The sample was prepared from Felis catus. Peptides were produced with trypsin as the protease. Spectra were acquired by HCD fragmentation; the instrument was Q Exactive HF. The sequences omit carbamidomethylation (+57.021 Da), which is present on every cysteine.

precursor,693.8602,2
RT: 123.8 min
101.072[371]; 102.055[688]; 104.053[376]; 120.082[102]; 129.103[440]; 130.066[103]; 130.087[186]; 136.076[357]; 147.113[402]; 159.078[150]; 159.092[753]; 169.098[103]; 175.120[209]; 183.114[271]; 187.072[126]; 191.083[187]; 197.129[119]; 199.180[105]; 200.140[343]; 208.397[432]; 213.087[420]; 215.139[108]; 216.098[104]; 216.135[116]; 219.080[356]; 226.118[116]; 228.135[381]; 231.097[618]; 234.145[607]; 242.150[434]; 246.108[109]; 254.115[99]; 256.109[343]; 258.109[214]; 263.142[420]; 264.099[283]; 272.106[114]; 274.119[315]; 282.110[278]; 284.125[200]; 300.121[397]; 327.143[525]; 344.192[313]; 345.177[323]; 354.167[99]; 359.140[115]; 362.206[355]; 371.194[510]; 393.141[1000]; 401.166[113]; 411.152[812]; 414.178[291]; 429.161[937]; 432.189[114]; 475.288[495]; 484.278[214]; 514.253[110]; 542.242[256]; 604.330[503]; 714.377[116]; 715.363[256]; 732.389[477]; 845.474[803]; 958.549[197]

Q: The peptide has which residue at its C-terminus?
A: Lysine [K].

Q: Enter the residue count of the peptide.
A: It contains 12 residues.

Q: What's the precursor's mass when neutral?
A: 1385.706 Da, i.e. (m/z − 1.00728) × 2.

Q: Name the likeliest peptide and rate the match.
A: [Gln->pyro-Glu]-QSTEILQELQSK
P(correct): 99%

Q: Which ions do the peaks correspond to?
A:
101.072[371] [imm. Q]; 102.055[688] [imm. E]; 104.053[376] [none]; 120.082[102] [none]; 129.103[440] [y1-H2O]; 130.066[103] [none]; 130.087[186] [y1-NH3]; 136.076[357] [none]; 147.113[402] [y1]; 159.078[150] [none]; 159.092[753] [none]; 169.098[103] [none]; 175.120[209] [none]; 183.114[271] [none]; 187.072[126] [none]; 191.083[187] [none]; 197.129[119] [none]; 199.180[105] [none]; 200.140[343] [none]; 208.397[432] [none]; 213.087[420] [none]; 215.139[108] [none]; 216.098[104] [none]; 216.135[116] [y2-H2O]; 219.080[356] [none]; 226.118[116] [none]; 228.135[381] [none]; 231.097[618] [none]; 234.145[607] [y2]; 242.150[434] [none]; 246.108[109] [none]; 254.115[99] [none]; 256.109[343] [none]; 258.109[214] [none]; 263.142[420] [none]; 264.099[283] [none]; 272.106[114] [none]; 274.119[315] [none]; 282.110[278] [b3-H2O]; 284.125[200] [none]; 300.121[397] [b3]; 327.143[525] [none]; 344.192[313] [y3-H2O]; 345.177[323] [y3-NH3]; 354.167[99] [none]; 359.140[115] [none]; 362.206[355] [y3]; 371.194[510] [int. LQE]; 393.141[1000] [none]; 401.166[113] [a4]; 411.152[812] [b4-H2O]; 414.178[291] [none]; 429.161[937] [b4]; 432.189[114] [none]; 475.288[495] [y4]; 484.278[214] [int. EILQ]; 514.253[110] [a5]; 542.242[256] [b5]; 604.330[503] [y5]; 714.377[116] [y6-H2O]; 715.363[256] [y6-NH3]; 732.389[477] [y6]; 845.474[803] [y7]; 958.549[197] [y8]

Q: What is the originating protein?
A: SH3 domain containing GRB2 like 3, endophilin A3 (SH3GL3, A0ABI7XXC1), residues 205 to 216.